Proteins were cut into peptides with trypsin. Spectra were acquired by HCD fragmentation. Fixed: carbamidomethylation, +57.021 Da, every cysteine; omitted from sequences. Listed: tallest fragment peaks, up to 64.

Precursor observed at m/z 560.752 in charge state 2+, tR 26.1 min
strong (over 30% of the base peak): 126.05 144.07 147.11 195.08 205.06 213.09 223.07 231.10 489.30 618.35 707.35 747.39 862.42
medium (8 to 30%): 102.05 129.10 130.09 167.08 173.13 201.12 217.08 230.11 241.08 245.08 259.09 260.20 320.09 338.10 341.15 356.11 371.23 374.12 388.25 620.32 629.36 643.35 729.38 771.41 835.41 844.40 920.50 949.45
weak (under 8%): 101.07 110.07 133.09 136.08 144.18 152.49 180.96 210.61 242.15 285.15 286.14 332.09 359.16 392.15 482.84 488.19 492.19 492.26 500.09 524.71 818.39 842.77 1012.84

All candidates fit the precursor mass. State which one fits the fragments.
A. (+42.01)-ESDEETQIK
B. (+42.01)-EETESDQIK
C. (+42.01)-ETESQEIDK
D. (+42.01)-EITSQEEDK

A, peptide (+42.01)-ESDEETQIK. How many b and y ions does each candidate match? 10 for A, 4 for B, 2 for C and 3 for D.

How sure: very high
Assigned peaks:
- 147.11: y1
- 260.20: y2
- 388.25: y3
- 489.30: y4
- 618.35: y5
- 747.39: y6
- 862.42: y7
- 949.45: y8
- 259.09: b2
- 374.12: b3
- 129.10: y1-H2O
- 130.09: y1-NH3
- 371.23: y3-NH3
- 729.38: y6-H2O
- 844.40: y7-H2O
- 241.08: b2-H2O
- 356.11: b3-H2O
- 144.07: a1
- 231.10: a2
- 217.08: internal-DE-CO
- 230.11: internal-TQ
- 242.15: internal-QI
- 245.08: internal-DE
- 341.15: internal-ETQ-H2O
- 359.16: internal-ETQ
- 101.07: immonium Q
- 102.05: immonium E